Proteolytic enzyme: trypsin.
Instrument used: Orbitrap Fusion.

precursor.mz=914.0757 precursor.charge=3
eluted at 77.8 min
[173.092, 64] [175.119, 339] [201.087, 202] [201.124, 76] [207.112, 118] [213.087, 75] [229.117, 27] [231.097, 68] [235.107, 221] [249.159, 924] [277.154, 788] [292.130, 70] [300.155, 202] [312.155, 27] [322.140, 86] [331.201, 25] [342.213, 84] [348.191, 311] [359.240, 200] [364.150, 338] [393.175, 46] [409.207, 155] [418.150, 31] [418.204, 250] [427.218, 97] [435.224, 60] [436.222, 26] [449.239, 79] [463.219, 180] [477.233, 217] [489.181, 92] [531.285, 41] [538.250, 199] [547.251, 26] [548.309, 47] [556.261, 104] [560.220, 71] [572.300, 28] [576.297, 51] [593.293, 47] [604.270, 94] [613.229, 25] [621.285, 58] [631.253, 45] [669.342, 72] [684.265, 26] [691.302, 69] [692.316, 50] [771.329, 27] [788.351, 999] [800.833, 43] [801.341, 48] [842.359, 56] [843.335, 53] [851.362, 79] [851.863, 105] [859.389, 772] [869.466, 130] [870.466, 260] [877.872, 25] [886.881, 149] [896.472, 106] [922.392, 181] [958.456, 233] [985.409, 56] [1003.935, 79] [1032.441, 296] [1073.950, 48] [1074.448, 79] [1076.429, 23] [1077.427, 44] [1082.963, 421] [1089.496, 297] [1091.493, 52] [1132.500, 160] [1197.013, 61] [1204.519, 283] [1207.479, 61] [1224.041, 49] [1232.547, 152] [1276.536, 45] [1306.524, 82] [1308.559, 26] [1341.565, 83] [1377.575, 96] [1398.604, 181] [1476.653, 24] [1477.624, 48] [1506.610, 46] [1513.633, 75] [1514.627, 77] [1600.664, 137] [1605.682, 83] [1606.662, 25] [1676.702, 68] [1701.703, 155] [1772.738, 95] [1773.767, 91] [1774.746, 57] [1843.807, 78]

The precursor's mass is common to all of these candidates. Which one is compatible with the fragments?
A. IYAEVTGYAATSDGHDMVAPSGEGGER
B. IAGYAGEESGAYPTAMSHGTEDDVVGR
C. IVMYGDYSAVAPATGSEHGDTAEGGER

Final answer: A, IYAEVTGYAATSDGHDMVAPSGEGGER.

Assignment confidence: near certain, 99%
Annotation: 173.092 = int(AT); 175.119 = y1; 201.087 = int(AE); 201.124 = int(VT); 207.112 = int(YA-CO); 229.117 = int(EV); 235.107 = int(YA); 249.159 = a2; 277.154 = b2; 292.130 = int(GYA); 300.155 = int(AEV); 322.140 = int(TGY); 348.191 = b3; 364.150 = int(YAE); 393.175 = int(TGYA); 418.204 = y4; 449.239 = a4; 463.219 = int(YAEV); 477.233 = b4; 547.251 = y5; 548.309 = a5; 576.297 = b5; 604.270 = y6; 691.302 = y7; 771.329 = y8-NH3; 788.351 = y8; 800.833 = y16^2; 801.341 = y16^2 iso1; 842.359 = y9-NH3; 851.362 = y17^2; 851.863 = y17^2 iso1; 859.389 = y9; 877.872 = y18-H2O^2; 886.881 = y18^2; 922.392 = y19^2; 958.456 = y10; 1003.935 = y20^2; 1032.441 = y21^2; 1073.950 = y22-H2O^2; 1074.448 = y22-NH3^2; 1082.963 = y22^2; 1089.496 = y11; 1132.500 = y23^2; 1197.013 = y24^2; 1204.519 = y12; 1224.041 = y25-NH3^2; 1232.547 = y25^2; 1341.565 = y13; 1398.604 = y14; 1513.633 = y15; 1514.627 = y15 iso1; 1600.664 = y16; 1701.703 = y17; 1772.738 = y18; 1843.807 = y19